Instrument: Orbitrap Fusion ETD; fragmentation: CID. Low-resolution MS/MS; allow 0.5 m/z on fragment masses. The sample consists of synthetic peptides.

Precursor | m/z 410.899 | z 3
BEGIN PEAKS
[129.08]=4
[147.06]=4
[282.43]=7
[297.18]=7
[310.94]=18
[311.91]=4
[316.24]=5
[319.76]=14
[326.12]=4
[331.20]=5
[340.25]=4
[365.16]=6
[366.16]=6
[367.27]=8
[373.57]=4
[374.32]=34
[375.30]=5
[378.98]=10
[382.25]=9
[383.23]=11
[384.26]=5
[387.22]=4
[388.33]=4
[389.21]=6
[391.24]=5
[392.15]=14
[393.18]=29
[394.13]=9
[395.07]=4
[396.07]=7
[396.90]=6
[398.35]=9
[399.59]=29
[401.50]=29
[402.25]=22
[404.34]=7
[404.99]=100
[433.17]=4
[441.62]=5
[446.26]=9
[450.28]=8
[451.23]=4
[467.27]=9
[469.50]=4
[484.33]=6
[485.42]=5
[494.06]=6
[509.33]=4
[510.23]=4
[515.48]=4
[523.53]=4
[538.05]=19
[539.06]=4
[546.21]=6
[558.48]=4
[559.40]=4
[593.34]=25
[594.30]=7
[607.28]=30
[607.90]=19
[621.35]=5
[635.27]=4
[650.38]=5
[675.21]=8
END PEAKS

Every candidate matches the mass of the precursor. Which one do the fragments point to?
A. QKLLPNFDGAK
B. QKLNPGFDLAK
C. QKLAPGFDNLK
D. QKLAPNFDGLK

Choice B (QKLNPGFDLAK).

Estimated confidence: 99%
Ions assigned: y1+ (147.06), b6-H2O++ (310.94), b6++ (319.76), y3+ (331.20), y7++ (374.32), b7++ (393.18), precursor-H2O+++ (404.99), y4+ (446.26), b4-NH3+ (467.27), b4+ (484.33), y5+ (593.34), y5+ iso1 (594.30), y6+ (650.38)